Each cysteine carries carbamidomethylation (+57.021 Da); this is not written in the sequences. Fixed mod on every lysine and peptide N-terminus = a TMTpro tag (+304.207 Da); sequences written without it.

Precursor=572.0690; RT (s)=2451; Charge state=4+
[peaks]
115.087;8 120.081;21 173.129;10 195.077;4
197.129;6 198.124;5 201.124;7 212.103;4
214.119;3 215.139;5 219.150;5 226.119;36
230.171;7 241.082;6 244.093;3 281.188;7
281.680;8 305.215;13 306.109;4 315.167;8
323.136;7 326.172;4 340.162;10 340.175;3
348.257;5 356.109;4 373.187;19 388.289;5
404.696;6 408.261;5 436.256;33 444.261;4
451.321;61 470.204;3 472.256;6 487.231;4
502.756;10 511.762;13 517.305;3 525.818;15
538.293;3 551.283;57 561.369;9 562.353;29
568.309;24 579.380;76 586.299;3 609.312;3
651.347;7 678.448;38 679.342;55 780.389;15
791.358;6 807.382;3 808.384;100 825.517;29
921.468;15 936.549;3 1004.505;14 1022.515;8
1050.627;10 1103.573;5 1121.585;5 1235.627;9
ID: MDQEITVNPQFVQK
Reliability: 0.99
PTMs: only the fixed ones
Chemical formula: C89[13C]14H167N21[15N]4O30S
Error: +3.8 ppm
Intensity explained: 85%
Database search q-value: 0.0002
Source protein: COP9 signalosome complex subunit 3 (Cops3, O88543)
Residues: 393-406
Protein's organism: Mus musculus
Measured neutral mass: 2284.247 Da
Cleavage: one end was not made by the enzyme
Order taken from the database: P9-Q10
Peak assignments: 808.384 [b4] | 579.380 [y2] | 451.321 [y1] | 551.283 [b2] | 679.342 [b3] | 678.448 [y3] | 226.119 [PQ internal] | 436.256 [b1] | 825.517 [y4] | 562.353 [y2-NH3] | 120.081 [immonium F] | 373.187 [PQF internal] | 921.468 [b5] | 780.389 [a4] | 525.818 [y6++] | 1004.505 [b6-H2O] | 305.215 [whole tag] | 340.162 [NPQ internal] | 1050.627 [y6] | 173.129 [TV-CO internal] | 561.369 [y2-H2O] | 1235.627 [b8] | 1022.515 [b6] | 315.167 [TVN internal] | 281.680 [y2-NH3++] | 651.347 [a3] | 201.124 [TV internal] | 197.129 [IT-H2O internal] | 791.358 [b4-NH3] | 472.256 [PQFV internal] | 198.124 [PQ-CO internal] | 408.261 [a1] | 215.139 [IT internal] | 1121.585 [b7] | 1103.573 [b7-H2O] | 487.231 [NPQF internal] | 212.103 [NP internal] | 244.093 [DQ internal] | 517.305 [y6-NH3++] | 936.549 [y5-NH3] | 214.119 [VN internal]

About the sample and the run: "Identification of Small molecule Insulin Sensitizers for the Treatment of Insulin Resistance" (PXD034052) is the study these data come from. Biological source: Mus musculus. The sample: multiplex: pooled TMTpro-16plex channels of mixed experimental conditions. Proteins were digested with trypsin. How were the spectra acquired? On Orbitrap Eclipse, using HCD.